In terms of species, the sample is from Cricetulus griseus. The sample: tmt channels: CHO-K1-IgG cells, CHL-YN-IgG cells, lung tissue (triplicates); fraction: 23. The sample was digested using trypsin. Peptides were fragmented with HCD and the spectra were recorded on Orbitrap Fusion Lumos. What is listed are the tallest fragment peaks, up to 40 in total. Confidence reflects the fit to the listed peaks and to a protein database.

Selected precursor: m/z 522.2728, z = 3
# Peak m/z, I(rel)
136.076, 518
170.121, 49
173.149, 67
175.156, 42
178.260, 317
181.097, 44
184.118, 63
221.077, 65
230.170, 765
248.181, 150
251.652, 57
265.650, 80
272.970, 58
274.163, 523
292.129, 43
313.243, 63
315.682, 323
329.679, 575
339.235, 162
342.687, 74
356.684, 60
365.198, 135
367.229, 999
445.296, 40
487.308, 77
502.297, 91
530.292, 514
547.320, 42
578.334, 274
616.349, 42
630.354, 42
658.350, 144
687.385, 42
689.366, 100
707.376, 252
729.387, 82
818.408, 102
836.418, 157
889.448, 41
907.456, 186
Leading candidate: [TMT6plex]-HYQAEEK[TMT6plex]SD
Assignment confidence: 99%
PTMs: a TMT 6/10/11-plex tag on the N-terminus and a TMT 6/10/11-plex tag on K7; Formula: C62[13C]8H107N15[15N]2O23; Share of listed intensity explained: 76%; From protein: General transcription factor IIF subunit 2 (Gtf2f2, G3H834); Species: Cricetulus griseus; Residues whose order the peaks leave open: S8-D9
Fragment annotation:
m/z 221.077: y(2)+
m/z 578.334: y(3)+
m/z 707.376: y(4)+
m/z 836.418: y(5)+
m/z 907.456: y(6)+
m/z 367.229: b(1)+
m/z 184.118: b(1)++
m/z 530.292: b(2)+
m/z 265.650: b(2)++
m/z 658.350: b(3)+
m/z 329.679: b(3)++
m/z 729.387: b(4)+
m/z 365.198: b(4)++
m/z 689.366: y(4)-H2O+
m/z 818.408: y(5)-H2O+
m/z 889.448: y(6)-H2O+
m/z 356.684: b(4)-NH3++
m/z 339.235: a(1)+
m/z 502.297: a(2)+
m/z 630.354: a(3)+
m/z 292.129: YQ internal
m/z 445.296: K[TMT6plex]S internal
m/z 487.308: EK[TMT6plex] internal
m/z 616.349: EEK[TMT6plex] internal
m/z 687.385: AEEK[TMT6plex] internal
m/z 136.076: imm Y
m/z 230.170: tag ion